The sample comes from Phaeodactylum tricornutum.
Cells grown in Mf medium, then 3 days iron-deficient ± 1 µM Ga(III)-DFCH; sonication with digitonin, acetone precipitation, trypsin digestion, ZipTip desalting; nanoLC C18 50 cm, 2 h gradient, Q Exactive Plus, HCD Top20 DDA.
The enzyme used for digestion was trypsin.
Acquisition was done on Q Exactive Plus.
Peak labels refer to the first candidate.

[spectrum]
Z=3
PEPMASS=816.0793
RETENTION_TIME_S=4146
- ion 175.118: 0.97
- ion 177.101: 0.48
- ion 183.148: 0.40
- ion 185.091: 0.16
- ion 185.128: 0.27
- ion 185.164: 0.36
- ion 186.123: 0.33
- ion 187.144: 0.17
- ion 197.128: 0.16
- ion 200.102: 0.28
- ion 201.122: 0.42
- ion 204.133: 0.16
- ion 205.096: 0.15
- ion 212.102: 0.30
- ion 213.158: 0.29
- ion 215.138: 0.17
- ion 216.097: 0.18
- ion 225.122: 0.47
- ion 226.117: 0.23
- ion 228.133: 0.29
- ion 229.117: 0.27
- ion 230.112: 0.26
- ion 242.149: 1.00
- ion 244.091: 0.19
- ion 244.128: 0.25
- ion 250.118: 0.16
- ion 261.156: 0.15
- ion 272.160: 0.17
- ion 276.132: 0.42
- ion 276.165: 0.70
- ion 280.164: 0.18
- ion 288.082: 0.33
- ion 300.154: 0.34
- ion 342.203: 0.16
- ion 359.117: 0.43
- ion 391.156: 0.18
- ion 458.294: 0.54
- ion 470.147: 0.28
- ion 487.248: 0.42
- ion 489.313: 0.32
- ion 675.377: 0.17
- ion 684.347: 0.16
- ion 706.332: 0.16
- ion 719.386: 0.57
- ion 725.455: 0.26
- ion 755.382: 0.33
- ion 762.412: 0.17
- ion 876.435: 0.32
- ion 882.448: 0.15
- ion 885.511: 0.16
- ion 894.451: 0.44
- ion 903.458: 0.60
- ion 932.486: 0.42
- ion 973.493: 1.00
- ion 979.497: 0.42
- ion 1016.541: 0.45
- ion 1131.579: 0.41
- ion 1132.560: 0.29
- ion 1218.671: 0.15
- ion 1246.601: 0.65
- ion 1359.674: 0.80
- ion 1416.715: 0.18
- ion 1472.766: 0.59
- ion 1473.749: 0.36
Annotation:
242.149 → b2+
175.118 → y1+
1359.674 → y12+
1246.601 → y11+
903.458 → y8+
1472.766 → y13+
225.122 → b2-NH3+
1016.541 → y9+
359.117 → int ADD[+57.0215]
1131.579 → y10+
489.313 → y4+
675.377 → y6+
342.203 → int LLD
First choice: IQADD[+57.0215]FQVLLDDINNADVSKR (very low, 20%) / IQAD[+57.0215]DFQVLLDDINNADVSKR (very low, 15%)
Precursor neutral mass: 2445.216 Da